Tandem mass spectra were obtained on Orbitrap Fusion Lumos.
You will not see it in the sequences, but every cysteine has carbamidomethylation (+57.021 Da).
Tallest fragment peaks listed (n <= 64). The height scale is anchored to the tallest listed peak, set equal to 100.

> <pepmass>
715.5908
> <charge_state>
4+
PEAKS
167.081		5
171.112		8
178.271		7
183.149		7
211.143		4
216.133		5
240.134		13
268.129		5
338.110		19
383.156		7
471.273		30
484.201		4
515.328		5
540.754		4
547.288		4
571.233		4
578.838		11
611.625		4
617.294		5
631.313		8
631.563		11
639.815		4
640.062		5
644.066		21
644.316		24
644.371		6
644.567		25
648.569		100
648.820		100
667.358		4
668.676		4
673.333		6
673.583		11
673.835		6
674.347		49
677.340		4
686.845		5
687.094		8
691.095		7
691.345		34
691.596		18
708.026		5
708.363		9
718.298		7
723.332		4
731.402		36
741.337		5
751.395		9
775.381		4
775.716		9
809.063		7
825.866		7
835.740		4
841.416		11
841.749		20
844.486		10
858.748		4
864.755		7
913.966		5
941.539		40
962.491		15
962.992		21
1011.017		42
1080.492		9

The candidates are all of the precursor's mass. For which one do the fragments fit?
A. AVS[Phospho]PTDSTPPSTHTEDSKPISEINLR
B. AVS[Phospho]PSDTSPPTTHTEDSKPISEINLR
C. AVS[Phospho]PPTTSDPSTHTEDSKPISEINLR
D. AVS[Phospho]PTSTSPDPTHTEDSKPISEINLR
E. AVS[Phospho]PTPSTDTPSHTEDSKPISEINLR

AVS[Phospho]PTDSTPPSTHTEDSKPISEINLR, option A. Looking at matched b and y ions, we get 18 for A, 13 for B, 14 for C, 13 for D and 14 for E.

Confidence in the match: good
Fragment assignments:
| m/z | ion |
|---|---|
| 171.11 | b2 |
| 240.13 | b3-H3PO4 |
| 338.11 | b3 |
| 471.27 | y8 2+ |
| 515.33 | y4 |
| 578.84 | y10 2+ |
| 631.31 | y23 4+ |
| 631.56 | y23 4+ iso1 |
| 644.37 | y5 |
| 674.35 | y18 3+ |
| 691.10 | precursor-H3PO4 4+ |
| 708.03 | y19 3+ |
| 708.36 | y19 3+ iso1 |
| 731.40 | y6 |
| 741.34 | b8-H3PO4 |
| 751.40 | y13 2+ |
| 775.38 | y21 3+ |
| 775.72 | y21 3+ iso1 |
| 809.06 | y22 3+ |
| 841.42 | y23 3+ |
| 841.75 | y23 3+ iso1 |
| 844.49 | y7 |
| 913.97 | y16 2+ |
| 941.54 | y8 |
| 962.49 | y17 2+ |
| 962.99 | y17 2+ iso1 |
| 1011.02 | y18 2+ |